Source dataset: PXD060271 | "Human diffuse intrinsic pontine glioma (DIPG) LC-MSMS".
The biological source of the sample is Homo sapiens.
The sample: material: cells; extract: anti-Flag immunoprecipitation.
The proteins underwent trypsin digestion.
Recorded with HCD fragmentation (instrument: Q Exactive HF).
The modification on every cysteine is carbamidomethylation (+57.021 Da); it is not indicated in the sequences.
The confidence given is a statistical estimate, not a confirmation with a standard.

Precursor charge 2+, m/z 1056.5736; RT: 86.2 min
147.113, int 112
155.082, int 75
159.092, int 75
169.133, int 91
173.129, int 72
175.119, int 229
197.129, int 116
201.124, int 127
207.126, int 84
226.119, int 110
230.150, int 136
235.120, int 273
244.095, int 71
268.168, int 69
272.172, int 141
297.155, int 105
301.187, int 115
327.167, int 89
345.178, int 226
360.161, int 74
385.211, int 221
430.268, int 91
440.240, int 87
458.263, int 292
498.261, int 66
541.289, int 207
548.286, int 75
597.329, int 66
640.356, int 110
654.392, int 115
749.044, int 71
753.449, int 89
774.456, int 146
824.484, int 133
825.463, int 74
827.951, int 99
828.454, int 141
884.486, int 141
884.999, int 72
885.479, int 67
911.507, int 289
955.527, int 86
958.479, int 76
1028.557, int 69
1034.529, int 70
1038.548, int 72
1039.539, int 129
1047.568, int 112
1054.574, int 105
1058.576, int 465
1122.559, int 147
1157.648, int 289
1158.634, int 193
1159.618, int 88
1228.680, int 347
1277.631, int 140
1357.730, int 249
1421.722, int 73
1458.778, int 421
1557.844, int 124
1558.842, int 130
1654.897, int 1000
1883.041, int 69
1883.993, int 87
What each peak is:
- 175.12: y1 +R
- 440.24: y4 +GHA
- 541.29: y5 +T
- 640.36: y6 +V
- 753.45: y7 +L
- 824.48: y8 +A
- 911.51: y9 +S
- 1058.58: y10 +F
- 1157.65: y11 +V
- 1228.68: y12 +A
- 1357.73: y13 +E
- 1458.78: y14 +T
- 1557.84: y15 +V
- 1654.90: y16 +P
- 827.95: y16(2+)
- 1883.04: y18 +DL
- 230.15: b2 +TK
- 345.18: b3 +D
- 458.26: b4 +L
- 654.39: b6 +PV
- 884.49: b8 +TE
- 955.53: b9 +A
- 1054.57: b10 +V
- 327.17: b3-18
- 828.45: b16-17(2+)
- 430.27: a4
- 1047.57: precursor-18(2+)
- 169.13: int. PV-28
- 173.13: int. VT-28
- 197.13: int. PV
- 201.12: int. VT
- 498.26: int. PVTEA
- 597.33: int. PVTEAV
- 1558.84: y15 M+1
Proposed peptide: TKDLPVTEAVFSALVTGHAR (0.99)
Formula: C94H154N26O29 | Calculated mass: 2111.1375 Da | Cleavages seen: 16 of 19 | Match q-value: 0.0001 | Residues the ladder does not order: T1-K2, G17-A19